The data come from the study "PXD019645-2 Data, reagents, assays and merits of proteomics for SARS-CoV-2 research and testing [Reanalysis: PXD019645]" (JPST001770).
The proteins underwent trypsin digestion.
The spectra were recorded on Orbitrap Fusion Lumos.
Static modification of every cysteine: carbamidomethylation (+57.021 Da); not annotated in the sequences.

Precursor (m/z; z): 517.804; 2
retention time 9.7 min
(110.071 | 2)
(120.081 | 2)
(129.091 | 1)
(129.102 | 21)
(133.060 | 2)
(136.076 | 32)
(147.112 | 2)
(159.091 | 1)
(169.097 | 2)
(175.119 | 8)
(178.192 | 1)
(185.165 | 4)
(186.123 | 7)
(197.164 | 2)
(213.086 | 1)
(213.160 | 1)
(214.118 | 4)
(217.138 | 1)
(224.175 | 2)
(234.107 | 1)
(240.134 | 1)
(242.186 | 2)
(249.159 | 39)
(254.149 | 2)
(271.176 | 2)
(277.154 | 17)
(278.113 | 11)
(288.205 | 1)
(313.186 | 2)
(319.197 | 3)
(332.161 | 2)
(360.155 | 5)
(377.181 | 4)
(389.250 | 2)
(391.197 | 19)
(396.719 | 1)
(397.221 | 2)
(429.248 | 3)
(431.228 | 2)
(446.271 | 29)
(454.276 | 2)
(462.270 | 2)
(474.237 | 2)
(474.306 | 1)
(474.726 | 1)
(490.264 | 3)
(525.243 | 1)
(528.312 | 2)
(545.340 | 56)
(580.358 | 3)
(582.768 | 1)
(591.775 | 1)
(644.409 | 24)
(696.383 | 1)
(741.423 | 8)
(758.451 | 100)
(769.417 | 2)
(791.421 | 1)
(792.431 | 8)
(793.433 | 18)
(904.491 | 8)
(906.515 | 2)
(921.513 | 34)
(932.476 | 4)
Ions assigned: 175.119 (y1 +R); 288.205 (y2 +I); 389.250 (y3 +T); 446.271 (y4 +G); 545.340 (y5 +V); 644.409 (y6 +V); 758.451 (y7 +N); 921.513 (y8 +Y); 277.154 (b2 +IY); 391.197 (b3 +N); 490.264 (b4 +V); 271.176 (y2-17); 429.248 (y4-17); 528.312 (y5-17); 741.423 (y7-17); 904.491 (y8-17); 249.159 (a2); 462.270 (a4); 186.123 (NV-28 internal); 214.118 (NV internal); 278.113 (YN internal); 313.186 (NVV internal); 377.181 (YNV internal); 136.076 (imm. Y)
Likeliest peptide: IYNVVGTIR
ID confidence: 0.99
Chemical formula: C47H79N13O13
Intensity explained: 78%
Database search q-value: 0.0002
Observed mass: 1033.593 Da
Residues the ladder does not order: none